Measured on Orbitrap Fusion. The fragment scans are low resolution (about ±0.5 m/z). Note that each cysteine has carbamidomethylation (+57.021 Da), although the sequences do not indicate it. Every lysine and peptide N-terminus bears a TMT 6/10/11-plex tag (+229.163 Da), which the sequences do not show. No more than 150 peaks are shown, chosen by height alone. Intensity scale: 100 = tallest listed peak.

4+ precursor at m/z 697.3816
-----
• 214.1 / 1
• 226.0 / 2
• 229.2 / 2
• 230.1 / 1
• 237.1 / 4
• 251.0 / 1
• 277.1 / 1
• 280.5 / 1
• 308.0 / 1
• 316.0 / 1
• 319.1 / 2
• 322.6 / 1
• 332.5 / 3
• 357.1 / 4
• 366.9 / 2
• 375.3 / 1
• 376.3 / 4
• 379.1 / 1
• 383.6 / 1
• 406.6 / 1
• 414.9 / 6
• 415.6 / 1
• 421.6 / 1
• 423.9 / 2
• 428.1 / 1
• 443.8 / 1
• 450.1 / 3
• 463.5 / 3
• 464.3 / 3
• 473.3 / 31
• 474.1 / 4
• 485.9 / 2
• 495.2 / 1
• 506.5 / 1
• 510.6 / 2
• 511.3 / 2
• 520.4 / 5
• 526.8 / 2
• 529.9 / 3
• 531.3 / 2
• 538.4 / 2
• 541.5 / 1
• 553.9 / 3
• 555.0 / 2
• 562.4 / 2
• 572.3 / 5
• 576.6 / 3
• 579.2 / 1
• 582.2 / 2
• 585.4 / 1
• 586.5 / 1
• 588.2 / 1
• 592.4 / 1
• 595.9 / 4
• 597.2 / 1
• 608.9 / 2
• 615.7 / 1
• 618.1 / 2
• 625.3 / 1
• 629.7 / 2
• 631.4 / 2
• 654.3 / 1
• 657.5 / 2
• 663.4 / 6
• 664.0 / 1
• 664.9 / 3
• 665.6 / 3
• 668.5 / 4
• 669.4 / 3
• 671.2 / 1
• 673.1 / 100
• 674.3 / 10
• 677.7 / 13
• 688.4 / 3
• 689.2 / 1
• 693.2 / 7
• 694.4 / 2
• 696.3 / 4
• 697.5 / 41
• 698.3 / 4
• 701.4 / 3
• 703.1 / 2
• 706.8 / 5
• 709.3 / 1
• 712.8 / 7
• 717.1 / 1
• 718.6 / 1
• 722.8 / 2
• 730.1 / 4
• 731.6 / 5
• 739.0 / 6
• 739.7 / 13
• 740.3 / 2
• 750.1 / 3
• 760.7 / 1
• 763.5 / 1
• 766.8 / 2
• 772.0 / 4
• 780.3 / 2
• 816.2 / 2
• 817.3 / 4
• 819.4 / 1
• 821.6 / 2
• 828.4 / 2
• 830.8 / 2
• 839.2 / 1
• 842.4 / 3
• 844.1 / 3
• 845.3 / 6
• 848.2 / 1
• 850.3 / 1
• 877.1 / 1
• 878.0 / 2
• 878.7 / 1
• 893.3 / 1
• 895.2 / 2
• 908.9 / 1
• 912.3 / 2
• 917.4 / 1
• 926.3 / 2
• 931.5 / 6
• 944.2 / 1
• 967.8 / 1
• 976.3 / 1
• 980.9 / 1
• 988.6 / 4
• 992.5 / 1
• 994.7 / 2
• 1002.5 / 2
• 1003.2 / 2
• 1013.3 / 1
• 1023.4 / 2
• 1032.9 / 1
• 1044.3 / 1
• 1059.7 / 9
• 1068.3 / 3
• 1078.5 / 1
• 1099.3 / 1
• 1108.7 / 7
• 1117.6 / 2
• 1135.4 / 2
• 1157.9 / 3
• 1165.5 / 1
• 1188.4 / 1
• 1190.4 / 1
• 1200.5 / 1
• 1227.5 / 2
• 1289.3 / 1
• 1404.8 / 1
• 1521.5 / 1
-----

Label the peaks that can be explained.
* 376.3 = y1 +K
* 473.3 = y2 +P
* 572.3 = y3 +V
* 701.4 = y4 +E
* 988.6 = y16²⁺
* 357.1 = b3-H3PO4²⁺
* 414.9 = b4-H3PO4²⁺
* 731.6 = b10-H3PO4²⁺
* 844.1 = b12-H3PO4²⁺
* 994.7 = b15-H3PO4²⁺
* 673.1 = precursor-H3PO4⁴⁺
* 474.1 = y2 13C

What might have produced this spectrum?
  KGS[Phospho]DALRPPVPQGEDEVPK (0.99)

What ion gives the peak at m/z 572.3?
It is y3 at m/z 572.3: the last 3 residues (VPK), charge 1+.